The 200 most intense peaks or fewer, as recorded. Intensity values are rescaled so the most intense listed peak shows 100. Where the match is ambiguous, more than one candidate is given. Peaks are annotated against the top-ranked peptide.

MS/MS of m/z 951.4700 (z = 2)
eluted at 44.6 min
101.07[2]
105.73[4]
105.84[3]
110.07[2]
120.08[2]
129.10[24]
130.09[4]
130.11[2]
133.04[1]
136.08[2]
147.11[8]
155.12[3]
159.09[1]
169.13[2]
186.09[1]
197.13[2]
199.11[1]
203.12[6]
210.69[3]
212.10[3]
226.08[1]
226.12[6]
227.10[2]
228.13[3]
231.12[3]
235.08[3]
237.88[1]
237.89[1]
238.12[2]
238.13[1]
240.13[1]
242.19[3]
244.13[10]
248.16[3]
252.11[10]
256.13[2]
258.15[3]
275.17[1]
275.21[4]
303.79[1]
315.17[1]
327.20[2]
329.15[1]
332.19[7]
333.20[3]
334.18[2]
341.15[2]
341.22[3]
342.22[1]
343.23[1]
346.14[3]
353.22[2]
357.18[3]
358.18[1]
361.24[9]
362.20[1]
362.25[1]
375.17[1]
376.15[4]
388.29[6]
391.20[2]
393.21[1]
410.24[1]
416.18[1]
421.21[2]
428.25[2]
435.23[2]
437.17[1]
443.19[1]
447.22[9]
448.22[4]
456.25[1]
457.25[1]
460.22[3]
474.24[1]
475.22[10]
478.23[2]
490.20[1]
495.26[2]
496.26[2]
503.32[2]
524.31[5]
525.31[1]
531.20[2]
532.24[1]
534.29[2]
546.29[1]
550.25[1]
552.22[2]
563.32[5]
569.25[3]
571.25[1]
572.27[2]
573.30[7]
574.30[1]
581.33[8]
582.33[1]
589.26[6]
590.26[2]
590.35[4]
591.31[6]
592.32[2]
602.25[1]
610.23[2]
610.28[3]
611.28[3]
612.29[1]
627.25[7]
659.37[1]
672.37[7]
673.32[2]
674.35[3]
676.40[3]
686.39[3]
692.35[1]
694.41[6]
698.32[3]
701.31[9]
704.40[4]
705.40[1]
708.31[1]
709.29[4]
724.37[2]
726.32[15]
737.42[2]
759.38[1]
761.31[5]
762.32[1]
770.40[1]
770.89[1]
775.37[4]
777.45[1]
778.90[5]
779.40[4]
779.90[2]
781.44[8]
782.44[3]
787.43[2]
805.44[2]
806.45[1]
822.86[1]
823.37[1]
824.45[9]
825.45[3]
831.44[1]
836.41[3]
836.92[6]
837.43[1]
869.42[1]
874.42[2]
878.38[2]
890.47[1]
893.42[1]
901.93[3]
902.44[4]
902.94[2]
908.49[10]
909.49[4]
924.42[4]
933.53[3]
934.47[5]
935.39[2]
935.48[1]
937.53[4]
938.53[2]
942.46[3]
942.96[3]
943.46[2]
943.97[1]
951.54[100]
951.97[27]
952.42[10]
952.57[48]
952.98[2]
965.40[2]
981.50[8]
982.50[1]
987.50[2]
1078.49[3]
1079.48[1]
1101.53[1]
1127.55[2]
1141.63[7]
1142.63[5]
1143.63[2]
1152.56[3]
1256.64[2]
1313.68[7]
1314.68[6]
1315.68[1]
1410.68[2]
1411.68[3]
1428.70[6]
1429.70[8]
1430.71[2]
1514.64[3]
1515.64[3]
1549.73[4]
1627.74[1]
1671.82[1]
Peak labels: 120.08 imm. F, 129.10 y1-H2O, 130.09 y1-NH3, 130.11 y1-H2O 13C, 147.11 y1, 203.12 a2, 231.12 b2, 275.21 y2, 346.14 b3, 375.17 internal MDK, 388.29 y3, 416.18 internal DKDG, 435.23 internal ISFS, 437.17 internal SFSD, 474.24 b4, 490.20 internal MDKD, 495.26 internal FISF, 503.32 y4, 534.29 y9-NH3++, 571.25 b5-H2O, 589.26 b5, 590.26 b5 13C, 590.35 y5, 737.42 y6, 761.31 b7, 762.32 b7 13C, 778.90 y14++, 779.40 y14++ 13C, 779.90 y14++ 13C2, 824.45 y7, 825.45 y7 13C, 836.41 y15++, 836.92 y15++ 13C, 869.42 b16-H2O++, 893.42 y16-NH3++, 901.93 y16++, 902.44 y16++ 13C, 902.94 y16++ 13C2, 937.53 y8, 938.53 y8 13C, 942.46 precursor-H2O++, 942.96 precursor-H2O++ 13C, 943.46 precursor-H2O++ 13C2, 965.40 b9, 1078.49 b10, 1079.48 b10 13C, 1141.63 y10, 1142.63 y10 13C, 1143.63 y10 13C2, 1256.64 y11, 1313.68 y12, 1314.68 y12 13C, 1315.68 y12 13C2, 1410.68 y13-H2O, 1411.68 y13-NH3, 1428.70 y13, 1429.70 y13 13C, 1430.71 y13 13C2, 1514.64 b14, 1515.64 b14 13C, 1627.74 b15, 1671.82 y15
Peptide: VMDKDGDGFISFSDLKK - high
Intensity explained: 28%
Bonds covered: 15 of 16
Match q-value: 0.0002
Precursor neutral mass: 1900.925 Da

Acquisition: The sample was obtained from Actinia fragacea. Sample details: extract: SDT buffer protein extract, trypsin digest. Cleaved with trypsin. MS instrument: Q Exactive HF | fragmentation: HCD.